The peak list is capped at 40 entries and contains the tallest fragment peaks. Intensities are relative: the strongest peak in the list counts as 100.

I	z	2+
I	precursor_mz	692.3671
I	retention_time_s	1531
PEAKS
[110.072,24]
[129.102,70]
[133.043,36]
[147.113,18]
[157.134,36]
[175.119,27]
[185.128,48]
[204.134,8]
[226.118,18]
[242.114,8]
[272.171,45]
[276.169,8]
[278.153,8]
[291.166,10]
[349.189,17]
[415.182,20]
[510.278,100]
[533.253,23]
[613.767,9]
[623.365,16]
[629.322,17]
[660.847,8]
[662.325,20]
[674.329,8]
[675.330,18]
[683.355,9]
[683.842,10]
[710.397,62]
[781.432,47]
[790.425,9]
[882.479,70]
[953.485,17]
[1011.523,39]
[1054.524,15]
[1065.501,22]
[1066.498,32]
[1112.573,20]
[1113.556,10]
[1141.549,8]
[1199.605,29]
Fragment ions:
| m/z | ion |
|---|---|
| 175.119 | y1 |
| 276.169 | y2 |
| 510.278 | y4 |
| 623.365 | y5 |
| 710.397 | y6 |
| 781.432 | y7 |
| 882.479 | y8 |
| 1011.523 | y9 |
| 1112.573 | y10 |
| 1199.605 | y11 |
| 185.128 | b2 |
| 674.329 | b7 |
| 953.485 | b10-H2O |
| 157.134 | a2 |
| 683.355 | precursor-H2O^2 |
| 110.072 | immonium H |
Assignment: IASTETASLPHTR
Conf.: confident
Modifications: none
Formula: C58H98N18O21
Calculated monoisotopic mass: 1382.7154 Da
Precursor error: +3.1 ppm
Matched intensity: 55%
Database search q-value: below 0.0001
Source protein: UBX domain-containing protein (100116516, A0A7M7G387)
Residues: 71-83
Species: Nasonia vitripennis

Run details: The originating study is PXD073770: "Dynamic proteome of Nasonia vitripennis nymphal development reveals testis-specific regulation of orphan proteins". Organism(s): Nasonia vitripennis. Digestion of the proteins employed trypsin. Note that the instrument was Q Exactive HF.